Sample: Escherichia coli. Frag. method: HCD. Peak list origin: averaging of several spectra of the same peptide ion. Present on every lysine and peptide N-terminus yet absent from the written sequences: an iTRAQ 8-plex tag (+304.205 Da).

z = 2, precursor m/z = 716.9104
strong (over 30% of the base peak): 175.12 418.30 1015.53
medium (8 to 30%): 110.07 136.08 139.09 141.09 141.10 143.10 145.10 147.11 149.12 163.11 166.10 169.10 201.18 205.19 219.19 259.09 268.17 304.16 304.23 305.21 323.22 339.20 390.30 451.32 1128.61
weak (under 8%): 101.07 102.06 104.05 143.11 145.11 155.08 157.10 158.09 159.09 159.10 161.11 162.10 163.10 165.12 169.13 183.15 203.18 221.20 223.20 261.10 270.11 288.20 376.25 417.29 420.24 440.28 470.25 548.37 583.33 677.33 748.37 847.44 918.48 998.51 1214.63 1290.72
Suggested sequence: LPAVAMLEER
Estimated confidence: very high
PTMs: only the fixed ones; Monoisotopic mass: 1431.8062 Da; Explained intensity: 46%; Cleavages seen: 7 of 9; Order taken from the database: M6-E8
Labelled peaks: 102.06 (immonium E), 104.05 (immonium M), 158.09 (y1-NH3), 175.12 (y1), 268.17 (internal-PAV), 304.16 (y2), 305.21 (tag ion), 339.20 (internal-PAVA), 390.30 (a1), 418.30 (b1), 470.25 (internal-PAVAM), 583.33 (internal-PAVAML), 677.33 (y5), 748.37 (y6), 847.44 (y7), 918.48 (y8), 998.51 (y9-NH3), 1015.53 (y9)